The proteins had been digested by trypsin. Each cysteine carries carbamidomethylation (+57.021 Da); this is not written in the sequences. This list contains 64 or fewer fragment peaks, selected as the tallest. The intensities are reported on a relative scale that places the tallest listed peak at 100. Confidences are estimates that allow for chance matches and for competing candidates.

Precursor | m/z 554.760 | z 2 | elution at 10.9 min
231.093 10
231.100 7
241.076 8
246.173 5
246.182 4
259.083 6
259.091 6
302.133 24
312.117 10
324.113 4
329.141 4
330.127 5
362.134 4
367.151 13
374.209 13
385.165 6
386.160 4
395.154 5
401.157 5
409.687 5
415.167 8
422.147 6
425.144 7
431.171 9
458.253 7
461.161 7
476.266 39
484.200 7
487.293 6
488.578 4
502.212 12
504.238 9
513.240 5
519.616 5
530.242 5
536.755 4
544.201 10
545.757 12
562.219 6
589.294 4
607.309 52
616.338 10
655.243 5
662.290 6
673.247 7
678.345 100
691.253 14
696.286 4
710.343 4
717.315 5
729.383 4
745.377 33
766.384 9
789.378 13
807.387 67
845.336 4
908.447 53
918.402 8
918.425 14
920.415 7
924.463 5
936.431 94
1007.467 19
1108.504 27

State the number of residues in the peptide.
Its length is 10 residues.

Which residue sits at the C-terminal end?
That is lysine (K).

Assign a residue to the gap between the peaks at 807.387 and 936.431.
A difference of 129.044 is observed; it matches glutamate (E), residue mass 129.043.

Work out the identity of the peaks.
246.182  y2+
476.266  y4+
607.309  y5+
678.345  y6+
807.387  y7+
936.431  y8+
1007.467  y9+
504.238  y9++
302.133  b3+
431.171  b4+
502.212  b5+
589.294  y5-H2O+
789.378  y7-H2O+
918.425  y8-H2O+
484.200  b5-H2O+
845.336  b8-H2O+
545.757  precursor-H2O++
259.091  internal EE
312.117  internal AEE-H2O
330.127  internal AEE
362.134  internal MTE

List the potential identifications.
  TAEEAMTEVK (99%)

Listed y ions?
y2, y4, y5, y6, y7, y8 and y9.